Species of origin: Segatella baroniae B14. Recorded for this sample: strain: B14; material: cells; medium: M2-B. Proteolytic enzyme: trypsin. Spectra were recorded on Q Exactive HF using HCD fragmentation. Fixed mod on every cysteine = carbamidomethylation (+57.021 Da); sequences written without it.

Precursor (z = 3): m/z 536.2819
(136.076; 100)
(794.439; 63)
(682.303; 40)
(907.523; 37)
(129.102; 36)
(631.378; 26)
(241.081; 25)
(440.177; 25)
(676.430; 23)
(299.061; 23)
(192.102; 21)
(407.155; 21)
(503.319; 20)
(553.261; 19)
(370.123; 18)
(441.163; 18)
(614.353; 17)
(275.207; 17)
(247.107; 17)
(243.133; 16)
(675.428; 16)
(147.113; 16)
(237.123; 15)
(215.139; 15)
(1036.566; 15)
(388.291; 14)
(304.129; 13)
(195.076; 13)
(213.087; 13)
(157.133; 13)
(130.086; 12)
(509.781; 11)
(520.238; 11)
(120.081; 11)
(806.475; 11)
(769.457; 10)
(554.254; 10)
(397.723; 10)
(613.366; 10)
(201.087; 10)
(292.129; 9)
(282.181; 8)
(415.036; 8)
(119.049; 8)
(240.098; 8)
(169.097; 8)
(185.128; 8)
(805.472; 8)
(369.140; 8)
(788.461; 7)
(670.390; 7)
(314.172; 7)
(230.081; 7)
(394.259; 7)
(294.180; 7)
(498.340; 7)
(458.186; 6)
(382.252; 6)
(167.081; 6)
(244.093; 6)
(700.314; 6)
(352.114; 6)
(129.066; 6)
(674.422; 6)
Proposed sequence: QEEALEIYQDIKK
Estimated probability: 99%
Modified residues: none | Molecular formula: C71H115N17O25 | Monoisotopic mass: 1605.8250 Da | Precursor error: -0.7 ppm | Explained intensity: 69% | Bond coverage: 9 of 12 | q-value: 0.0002 | From protein: Putative tetratricopeptide repeat domain protein (PBR_2866, D8DTB3) | Organism: Segatella baroniae | Observed mass: 1605.824 Da
Annotation: 129.10: y1-H2O; 130.09: y1-NH3; 136.08: immonium Y; 147.11: y1; 157.13: internal AL-CO; 185.13: internal AL; 201.09: internal EA; 215.14: internal LE-CO; 240.10: b2-H2O; 241.08: b2-NH3; 243.13: internal LE; 244.09: internal QD; 275.21: y2; 292.13: internal YQ; 314.17: internal EAL; 369.14: b3-H2O; 370.12: b3-NH3; 388.29: y3; 397.72: y6++; 407.16: internal YQD; 440.18: b4-H2O; 441.16: b4-NH3; 458.19: b4; 503.32: y4; 509.78: y8-H2O++; 520.24: internal IYQD; 553.26: b5-H2O; 613.37: y5-H2O; 614.35: y5-NH3; 631.38: y5; 682.30: b6-H2O; 700.31: b6; 794.44: y6; 907.52: y7; 1036.57: y8